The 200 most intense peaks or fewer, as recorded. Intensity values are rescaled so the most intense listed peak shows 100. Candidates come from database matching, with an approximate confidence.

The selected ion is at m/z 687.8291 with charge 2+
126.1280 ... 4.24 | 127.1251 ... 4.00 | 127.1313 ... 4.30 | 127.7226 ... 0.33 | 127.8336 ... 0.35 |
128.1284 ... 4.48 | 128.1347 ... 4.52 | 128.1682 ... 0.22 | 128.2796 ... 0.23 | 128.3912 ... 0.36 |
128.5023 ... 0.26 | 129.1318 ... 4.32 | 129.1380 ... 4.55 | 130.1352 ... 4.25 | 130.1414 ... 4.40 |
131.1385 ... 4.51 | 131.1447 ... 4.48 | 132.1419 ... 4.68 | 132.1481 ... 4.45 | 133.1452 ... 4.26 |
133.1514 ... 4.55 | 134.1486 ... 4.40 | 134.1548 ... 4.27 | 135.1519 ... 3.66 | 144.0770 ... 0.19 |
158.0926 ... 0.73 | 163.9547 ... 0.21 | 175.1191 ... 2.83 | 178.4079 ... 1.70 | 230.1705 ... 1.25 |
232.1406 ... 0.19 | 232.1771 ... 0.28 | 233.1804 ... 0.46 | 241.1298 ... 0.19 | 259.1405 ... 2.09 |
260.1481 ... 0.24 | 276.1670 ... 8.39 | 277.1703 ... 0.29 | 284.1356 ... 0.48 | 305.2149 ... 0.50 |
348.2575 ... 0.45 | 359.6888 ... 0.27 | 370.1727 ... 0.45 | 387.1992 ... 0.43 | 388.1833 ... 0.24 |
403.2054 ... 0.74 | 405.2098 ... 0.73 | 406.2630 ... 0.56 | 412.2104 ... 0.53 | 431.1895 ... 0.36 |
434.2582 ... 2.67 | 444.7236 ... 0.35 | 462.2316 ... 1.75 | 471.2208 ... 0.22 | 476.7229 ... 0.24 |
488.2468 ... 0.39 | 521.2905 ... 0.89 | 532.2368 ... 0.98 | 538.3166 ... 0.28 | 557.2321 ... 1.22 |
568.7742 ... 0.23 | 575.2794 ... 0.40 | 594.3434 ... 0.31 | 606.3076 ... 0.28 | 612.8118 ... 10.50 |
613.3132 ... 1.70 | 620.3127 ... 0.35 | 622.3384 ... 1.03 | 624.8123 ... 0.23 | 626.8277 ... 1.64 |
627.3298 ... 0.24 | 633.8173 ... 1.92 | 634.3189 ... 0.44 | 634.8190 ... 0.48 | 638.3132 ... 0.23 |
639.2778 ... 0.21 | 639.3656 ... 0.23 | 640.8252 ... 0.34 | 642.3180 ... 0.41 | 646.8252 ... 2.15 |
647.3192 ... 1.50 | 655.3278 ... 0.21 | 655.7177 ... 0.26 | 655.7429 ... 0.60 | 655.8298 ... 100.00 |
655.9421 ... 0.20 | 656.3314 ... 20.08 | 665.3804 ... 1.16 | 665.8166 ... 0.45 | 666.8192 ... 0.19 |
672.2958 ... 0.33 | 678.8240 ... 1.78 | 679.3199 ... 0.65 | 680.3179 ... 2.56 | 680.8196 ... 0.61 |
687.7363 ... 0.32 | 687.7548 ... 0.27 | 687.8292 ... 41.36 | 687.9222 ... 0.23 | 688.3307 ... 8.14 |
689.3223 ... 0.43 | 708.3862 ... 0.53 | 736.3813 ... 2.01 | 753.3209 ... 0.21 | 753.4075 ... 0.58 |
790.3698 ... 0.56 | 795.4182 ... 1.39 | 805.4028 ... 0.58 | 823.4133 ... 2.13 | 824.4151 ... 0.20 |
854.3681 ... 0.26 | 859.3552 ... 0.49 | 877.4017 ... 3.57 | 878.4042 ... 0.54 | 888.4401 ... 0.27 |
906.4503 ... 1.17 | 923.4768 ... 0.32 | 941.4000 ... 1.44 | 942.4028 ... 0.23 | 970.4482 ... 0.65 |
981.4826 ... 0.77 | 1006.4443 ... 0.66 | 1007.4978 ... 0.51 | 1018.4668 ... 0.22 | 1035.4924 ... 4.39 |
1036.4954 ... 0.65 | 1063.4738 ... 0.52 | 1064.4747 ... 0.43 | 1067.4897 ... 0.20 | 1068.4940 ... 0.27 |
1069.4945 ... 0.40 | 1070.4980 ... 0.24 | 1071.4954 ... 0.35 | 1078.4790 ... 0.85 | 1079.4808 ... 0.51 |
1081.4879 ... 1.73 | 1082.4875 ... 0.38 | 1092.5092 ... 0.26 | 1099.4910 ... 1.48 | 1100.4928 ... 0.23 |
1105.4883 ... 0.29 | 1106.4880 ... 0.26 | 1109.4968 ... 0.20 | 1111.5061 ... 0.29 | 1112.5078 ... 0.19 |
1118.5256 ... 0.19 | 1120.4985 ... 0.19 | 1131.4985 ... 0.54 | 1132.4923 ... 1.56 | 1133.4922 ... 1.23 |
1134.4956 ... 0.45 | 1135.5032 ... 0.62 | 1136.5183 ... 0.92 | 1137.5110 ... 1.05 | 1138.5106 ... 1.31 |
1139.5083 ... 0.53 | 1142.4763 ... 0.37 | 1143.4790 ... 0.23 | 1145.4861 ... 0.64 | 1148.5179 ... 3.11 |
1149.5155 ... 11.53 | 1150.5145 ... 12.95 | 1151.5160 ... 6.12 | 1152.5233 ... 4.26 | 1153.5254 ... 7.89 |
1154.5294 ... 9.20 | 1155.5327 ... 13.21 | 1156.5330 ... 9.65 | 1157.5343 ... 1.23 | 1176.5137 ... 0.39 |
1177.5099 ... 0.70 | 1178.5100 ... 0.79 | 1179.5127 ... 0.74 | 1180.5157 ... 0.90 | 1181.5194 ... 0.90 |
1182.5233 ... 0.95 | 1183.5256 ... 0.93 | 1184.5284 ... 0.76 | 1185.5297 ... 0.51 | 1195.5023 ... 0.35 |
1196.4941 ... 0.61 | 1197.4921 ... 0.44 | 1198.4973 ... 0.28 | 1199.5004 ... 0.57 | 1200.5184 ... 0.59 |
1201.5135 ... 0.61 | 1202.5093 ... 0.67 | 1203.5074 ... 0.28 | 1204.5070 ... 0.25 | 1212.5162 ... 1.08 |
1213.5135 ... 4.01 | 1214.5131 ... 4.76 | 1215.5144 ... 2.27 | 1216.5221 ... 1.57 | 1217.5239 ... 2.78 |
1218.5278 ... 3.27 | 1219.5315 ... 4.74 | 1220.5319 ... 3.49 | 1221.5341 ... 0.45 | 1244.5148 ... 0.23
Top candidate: [+304.2071]-ESTNSM[+15.9949]ETR, strong
Mods: a TMTpro tag on the N-terminus and oxidation on M6; Explained intensity: 63%; Cleavages seen: 8 of 8; From protein: Prefoldin subunit 3 (VBP1, P61758); Taxon: Homo sapiens; Neutral mass: 1373.644 Da
Peak labels: reporter ion 126.13; reporter ion 127.13; reporter ion 127.13; reporter ion 128.13; reporter ion 128.13; reporter ion 129.13; reporter ion 129.14; reporter ion 130.14; reporter ion 130.14; reporter ion 131.14; reporter ion 131.14; reporter ion 132.14; reporter ion 132.15; reporter ion 133.15; reporter ion 133.15; reporter ion 134.15; reporter ion 134.15; reporter ion 135.15; y1-17 158.09; y1 175.12; y2-17 259.14; y2 276.17; y2 13C 277.17; intact tag 305.21; y3-18 387.20; y3-17 388.18; y3 405.21; a1 406.26; b1 434.26; y4-64 488.25; b2 521.29; y5-64 575.28; a3 594.34; b3 622.34; y5 639.28; p-64^2 655.83; p-64^2 13C 656.33; p-18^2 678.82; p-18^2 13C 679.32; p^2 687.83; p^2 13C 688.33; y6-64 689.32; a4 708.39; b4 736.38; y6 753.32; y7-64 790.37; a5 795.42; b5-18 805.40; b5 823.41; b5 13C 824.42; y7 854.37; y8-64 877.40; y8-64 13C 878.40; b6-64 906.45; y8 941.40; y8 13C 942.40; b6 970.45; b7-64 1035.49; b7-64 13C 1036.50; a7 1071.50; b7-18 1081.49; b7-18 13C 1082.49; b7 1099.49; b7 13C 1100.49; b8-18 1182.52; b8-18 13C 1183.53; b8-18 13C2 1184.53; b8-18 13C3 1185.53

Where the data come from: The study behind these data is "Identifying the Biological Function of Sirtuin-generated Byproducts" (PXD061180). The sample comes from Homo sapiens. Experimental condition: strain: HCT116; material: cell lysate; extract: soluble fraction after 48-58 °C heat gradient; multiplexed treatments: water control, O-acetyl-ADP-ribose, ADP-ribose, nicotinamide, NAD, AMP (1 mM each). The protease used was trypsin. Instrument used: Orbitrap Fusion Lumos. Fragmentation used: HCD.